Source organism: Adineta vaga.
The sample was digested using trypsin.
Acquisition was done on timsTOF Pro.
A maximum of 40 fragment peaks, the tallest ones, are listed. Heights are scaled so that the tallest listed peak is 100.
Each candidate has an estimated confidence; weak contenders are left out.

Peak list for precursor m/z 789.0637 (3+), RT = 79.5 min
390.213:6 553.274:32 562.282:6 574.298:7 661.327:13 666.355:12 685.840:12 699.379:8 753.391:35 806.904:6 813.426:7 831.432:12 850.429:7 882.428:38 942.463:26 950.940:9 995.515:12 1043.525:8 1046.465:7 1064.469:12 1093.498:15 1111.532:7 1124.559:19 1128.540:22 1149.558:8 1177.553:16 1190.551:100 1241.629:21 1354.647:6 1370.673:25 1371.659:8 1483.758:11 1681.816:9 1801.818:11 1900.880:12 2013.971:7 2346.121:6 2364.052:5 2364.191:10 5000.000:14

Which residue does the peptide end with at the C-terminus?
R (arginine).

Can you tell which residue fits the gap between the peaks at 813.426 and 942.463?
Measured gap 129.037 versus residue mass 129.043: a match to glutamate (E).

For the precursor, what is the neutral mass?
From (m/z − 1.00728) × 3 we get 2364.169 Da.

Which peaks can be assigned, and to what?
390.21  y3 +QSR
553.27  y4 +Y
666.36  y5 +L
753.39  y6 +S
882.43  y7 +E
995.52  y8 +L
1124.56  y9 +E
699.38  b8
813.43  b9 +N
942.46  b10 +E
1128.54  b11 +W
1241.63  b12 +L
1370.67  b13 +E
685.84  b13^2
1483.76  b14 +L
806.90  b15^2 +E
1681.82  b16-18
1043.53  b19-18^2

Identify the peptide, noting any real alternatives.
KSNGGALANEWLELESLYQSR, very high, 99%
Probable co-eluting peptide: FESEHSISFIPPDGEFELMR (3+, m/z 789.71): b9 1064.47, y9 1093.50, b10 1177.55, y10 1190.55, b12 1371.66